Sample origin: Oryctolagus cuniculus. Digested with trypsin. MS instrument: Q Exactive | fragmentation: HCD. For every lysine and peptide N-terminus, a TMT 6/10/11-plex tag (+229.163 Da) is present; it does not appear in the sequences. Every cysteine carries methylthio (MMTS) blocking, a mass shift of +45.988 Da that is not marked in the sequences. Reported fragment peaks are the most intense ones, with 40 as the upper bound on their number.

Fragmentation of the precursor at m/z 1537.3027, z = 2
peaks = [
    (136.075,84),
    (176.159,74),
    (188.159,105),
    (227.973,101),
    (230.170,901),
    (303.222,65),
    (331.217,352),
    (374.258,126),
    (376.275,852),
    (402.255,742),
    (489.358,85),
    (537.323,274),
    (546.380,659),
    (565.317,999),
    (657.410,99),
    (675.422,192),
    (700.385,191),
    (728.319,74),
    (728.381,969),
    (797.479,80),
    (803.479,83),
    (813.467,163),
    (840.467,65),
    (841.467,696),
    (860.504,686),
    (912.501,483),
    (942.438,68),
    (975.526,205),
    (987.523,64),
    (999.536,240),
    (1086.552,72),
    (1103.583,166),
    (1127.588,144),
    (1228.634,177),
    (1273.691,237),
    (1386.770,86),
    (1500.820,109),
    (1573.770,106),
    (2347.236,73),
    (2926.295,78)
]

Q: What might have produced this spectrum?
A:
1. TAYYLASQTMVDNLGLQDGQEGIK (0.99)

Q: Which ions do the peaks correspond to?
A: {"Imm-Y": 136.08, "tag ion": 230.17, "a1": 303.22, "b1": 331.22, "a2": 374.26, "y1": 376.28, "b2": 402.26, "y2": 489.36, "a3": 537.32, "y3": 546.38, "b3": 565.32, "y4-18": 657.41, "y4": 675.42, "a4": 700.39, "b4": 728.38, "y5": 803.48, "a5": 813.47, "b5": 841.47, "y6": 860.50, "b6": 912.50, "y7": 975.53, "b7": 999.54, "y8-17": 1086.55, "y8": 1103.58, "b8": 1127.59, "b9": 1228.63, "y10": 1273.69, "y11": 1386.77, "y12": 1500.82, "b12": 1573.77}

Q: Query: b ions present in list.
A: b1, b2, b3, b4, b5, b6, b7, b8, b9 and b12.